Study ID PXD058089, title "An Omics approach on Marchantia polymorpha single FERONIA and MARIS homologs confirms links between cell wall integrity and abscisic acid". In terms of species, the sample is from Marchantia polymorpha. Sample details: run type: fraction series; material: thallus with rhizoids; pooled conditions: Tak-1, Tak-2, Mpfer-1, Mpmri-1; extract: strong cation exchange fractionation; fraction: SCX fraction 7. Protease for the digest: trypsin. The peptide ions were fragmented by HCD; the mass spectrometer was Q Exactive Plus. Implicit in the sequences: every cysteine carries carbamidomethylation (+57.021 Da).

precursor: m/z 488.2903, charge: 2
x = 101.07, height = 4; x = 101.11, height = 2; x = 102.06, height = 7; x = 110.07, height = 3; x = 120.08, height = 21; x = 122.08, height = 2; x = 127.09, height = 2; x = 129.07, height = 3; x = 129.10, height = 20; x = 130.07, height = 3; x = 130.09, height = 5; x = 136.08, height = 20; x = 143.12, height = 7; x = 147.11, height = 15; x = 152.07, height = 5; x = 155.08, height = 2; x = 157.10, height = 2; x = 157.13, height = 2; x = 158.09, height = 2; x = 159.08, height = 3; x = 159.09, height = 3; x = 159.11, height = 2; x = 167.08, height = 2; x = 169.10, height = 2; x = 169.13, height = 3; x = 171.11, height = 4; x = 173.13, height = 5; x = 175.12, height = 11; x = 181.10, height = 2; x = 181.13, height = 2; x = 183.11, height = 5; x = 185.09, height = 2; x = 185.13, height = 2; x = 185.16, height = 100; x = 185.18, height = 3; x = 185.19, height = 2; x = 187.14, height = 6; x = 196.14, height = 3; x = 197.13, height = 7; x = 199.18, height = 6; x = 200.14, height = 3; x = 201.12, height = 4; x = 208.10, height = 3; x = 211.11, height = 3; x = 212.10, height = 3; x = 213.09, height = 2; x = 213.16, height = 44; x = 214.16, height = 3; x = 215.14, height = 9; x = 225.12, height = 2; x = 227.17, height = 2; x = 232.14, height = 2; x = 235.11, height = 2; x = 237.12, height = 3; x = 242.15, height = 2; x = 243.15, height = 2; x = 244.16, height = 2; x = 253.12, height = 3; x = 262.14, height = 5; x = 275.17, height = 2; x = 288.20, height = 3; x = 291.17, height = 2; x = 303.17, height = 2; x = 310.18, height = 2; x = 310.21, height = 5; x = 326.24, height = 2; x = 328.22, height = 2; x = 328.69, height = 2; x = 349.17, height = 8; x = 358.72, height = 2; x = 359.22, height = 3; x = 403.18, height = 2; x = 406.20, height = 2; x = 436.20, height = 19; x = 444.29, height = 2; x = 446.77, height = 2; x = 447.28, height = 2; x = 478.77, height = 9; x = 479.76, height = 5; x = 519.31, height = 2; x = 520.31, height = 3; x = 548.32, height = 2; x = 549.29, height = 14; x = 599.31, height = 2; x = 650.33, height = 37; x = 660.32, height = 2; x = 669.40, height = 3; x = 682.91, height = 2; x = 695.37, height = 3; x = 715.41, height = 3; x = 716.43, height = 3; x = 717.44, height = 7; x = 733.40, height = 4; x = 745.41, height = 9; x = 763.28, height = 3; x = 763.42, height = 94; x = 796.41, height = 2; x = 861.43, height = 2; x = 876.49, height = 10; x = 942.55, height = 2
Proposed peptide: VILTLSSDK (prob. 99%)
Modifications: none; Theoretical neutral mass: 974.5648 Da; Share of listed intensity explained: 63%
Marked peaks: immonium K 101.11; y(1)-H2O 129.10; y(1)-NH3 130.09; y(1) 147.11; internal-LS-CO 173.13; internal-LS-H2O 183.11; a(2) 185.16; internal-LT-CO 187.14; internal-LT-H2O 197.13; internal-IL-CO 199.18; internal-LS 201.12; b(2) 213.16; internal-LT 215.14; internal-IL 227.17; y(2) 262.14; internal-ILT-H2O 310.21; b(3) 326.24; internal-ILT 328.22; y(3) 349.17; internal-LSSD 403.18; y(4) 436.20; y(5) 549.29; y(6) 650.33; y(7)-H2O 745.41; y(7) 763.42; y(8) 876.49